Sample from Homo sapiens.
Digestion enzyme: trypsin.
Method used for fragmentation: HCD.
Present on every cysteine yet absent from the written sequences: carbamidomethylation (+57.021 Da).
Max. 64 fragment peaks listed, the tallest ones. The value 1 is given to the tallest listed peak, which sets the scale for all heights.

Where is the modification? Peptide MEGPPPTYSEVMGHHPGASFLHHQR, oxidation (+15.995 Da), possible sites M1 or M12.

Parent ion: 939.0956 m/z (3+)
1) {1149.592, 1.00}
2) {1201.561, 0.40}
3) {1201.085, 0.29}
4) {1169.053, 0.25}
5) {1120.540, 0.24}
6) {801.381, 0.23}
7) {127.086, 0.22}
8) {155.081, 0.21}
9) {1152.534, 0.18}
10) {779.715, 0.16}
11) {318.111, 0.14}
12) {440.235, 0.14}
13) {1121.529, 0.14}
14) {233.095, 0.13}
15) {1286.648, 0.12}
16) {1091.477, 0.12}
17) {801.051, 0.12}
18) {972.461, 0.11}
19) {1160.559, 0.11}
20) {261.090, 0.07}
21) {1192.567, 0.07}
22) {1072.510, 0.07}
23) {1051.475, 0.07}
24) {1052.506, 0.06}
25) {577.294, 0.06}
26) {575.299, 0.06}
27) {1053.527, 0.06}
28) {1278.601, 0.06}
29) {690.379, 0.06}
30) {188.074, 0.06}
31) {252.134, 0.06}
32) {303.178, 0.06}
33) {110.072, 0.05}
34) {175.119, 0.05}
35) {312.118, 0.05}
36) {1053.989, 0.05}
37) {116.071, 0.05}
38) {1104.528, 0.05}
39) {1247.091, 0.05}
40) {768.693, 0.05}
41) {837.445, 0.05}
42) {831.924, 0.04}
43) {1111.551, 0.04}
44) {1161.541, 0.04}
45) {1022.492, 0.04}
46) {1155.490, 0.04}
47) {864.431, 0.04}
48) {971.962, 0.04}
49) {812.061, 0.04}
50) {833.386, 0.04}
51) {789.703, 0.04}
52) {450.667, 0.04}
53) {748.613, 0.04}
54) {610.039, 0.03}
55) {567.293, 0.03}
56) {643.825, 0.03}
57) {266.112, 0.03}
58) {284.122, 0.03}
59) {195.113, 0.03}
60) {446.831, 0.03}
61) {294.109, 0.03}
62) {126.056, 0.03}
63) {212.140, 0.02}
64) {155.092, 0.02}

M12 is the site: MEGPPPTYSEVM[+15.9949]GHHPGASFLHHQR. The site that agrees with b2+ at 261.090, b3+ at 318.111 and y20++ at 1152.534 is M12 and not M1.

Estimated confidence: firm
Marked peaks:
y1+: 175.119
y2+: 303.178
y3+: 440.235
y4+: 577.294
y5+: 690.379
y6+: 837.445
y10+: 1149.592
y10++: 575.299
y11+: 1286.648
y11++: 643.825
y17++: 971.962
y20++: 1152.534
b2+: 261.090
b3+: 318.111
y20-CH4SO++: 1120.540
a2+: 233.095
int. GP-CO: 127.086
int. GP: 155.081
int. PP: 195.113
int. GPP: 252.134
int. EGP-H2O: 266.112
int. EGP: 284.122
immonium H: 110.072